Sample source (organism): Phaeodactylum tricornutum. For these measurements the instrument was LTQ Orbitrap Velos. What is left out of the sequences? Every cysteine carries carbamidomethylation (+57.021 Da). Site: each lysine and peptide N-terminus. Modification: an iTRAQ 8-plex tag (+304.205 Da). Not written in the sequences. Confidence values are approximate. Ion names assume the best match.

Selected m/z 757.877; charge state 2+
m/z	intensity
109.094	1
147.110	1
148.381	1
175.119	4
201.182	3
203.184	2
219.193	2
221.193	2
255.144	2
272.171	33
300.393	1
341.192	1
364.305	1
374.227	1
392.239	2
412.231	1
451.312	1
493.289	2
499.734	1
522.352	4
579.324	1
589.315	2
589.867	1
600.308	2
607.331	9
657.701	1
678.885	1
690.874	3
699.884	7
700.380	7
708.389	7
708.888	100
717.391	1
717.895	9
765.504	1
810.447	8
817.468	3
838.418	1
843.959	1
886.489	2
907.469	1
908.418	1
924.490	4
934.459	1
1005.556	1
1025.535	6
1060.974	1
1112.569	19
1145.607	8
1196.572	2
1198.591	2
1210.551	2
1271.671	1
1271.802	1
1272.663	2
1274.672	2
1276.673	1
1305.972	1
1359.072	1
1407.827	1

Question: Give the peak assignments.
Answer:
175.12 → y1
255.14 → y2-NH3
272.17 → y2
341.19 → y3-H3PO4
392.24 → b1
412.23 → y4-H3PO4
493.29 → b2
589.32 → b3-H2O
600.31 → y6-H3PO4
607.33 → b3
708.89 → parent-H3PO4(2+)
810.45 → y8-H3PO4
817.47 → b5
886.49 → b6-H2O
908.42 → y8
924.49 → y9-H3PO4
1005.56 → b7
1025.54 → y10-H3PO4
1145.61 → b9-H3PO4

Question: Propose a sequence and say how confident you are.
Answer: STNPLSTAS(+79.97)PR
Conf.: high, 99%
Competing matches: none found